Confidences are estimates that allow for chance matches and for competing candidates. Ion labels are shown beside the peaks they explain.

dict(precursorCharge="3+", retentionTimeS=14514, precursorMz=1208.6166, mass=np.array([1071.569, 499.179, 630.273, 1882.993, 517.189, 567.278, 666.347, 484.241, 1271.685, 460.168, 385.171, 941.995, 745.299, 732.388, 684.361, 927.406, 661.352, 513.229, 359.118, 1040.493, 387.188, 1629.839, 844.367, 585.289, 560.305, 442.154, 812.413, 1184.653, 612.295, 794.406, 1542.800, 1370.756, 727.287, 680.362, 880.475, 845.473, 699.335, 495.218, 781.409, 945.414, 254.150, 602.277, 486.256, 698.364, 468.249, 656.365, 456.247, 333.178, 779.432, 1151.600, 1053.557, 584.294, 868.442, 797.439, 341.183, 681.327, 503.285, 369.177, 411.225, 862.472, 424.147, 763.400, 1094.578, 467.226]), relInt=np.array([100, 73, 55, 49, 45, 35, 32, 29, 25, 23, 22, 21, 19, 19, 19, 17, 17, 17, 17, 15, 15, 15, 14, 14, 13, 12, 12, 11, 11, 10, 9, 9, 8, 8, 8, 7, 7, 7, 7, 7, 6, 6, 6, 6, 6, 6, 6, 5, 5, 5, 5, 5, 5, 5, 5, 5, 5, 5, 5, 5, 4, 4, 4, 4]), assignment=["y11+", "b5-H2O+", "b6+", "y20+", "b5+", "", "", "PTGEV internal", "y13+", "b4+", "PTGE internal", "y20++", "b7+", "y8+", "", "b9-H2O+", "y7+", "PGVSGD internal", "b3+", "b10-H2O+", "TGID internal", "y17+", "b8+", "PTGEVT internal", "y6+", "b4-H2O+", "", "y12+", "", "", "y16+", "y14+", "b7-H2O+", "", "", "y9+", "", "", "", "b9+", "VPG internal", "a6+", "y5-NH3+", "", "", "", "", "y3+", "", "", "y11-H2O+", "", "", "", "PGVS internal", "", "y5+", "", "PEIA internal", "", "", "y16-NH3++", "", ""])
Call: (carb)-GEETGIDVTLPTGEVTVPGVSGDVSLPEIATGGLEGK, 99%
Modified residues: carbamylation on the N-terminus
Monoisotopic mass: 3622.8101 Da
Species: Homo sapiens
Measured neutral mass: 3622.828 Da
Stretches of unproven order: G1-E3, L10-V17, P18-V20, G22-D23, P27-E28, G33-L34, E35-K37

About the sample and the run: organism=Homo sapiens. Digested with trypsin. Fragmentation | HCD.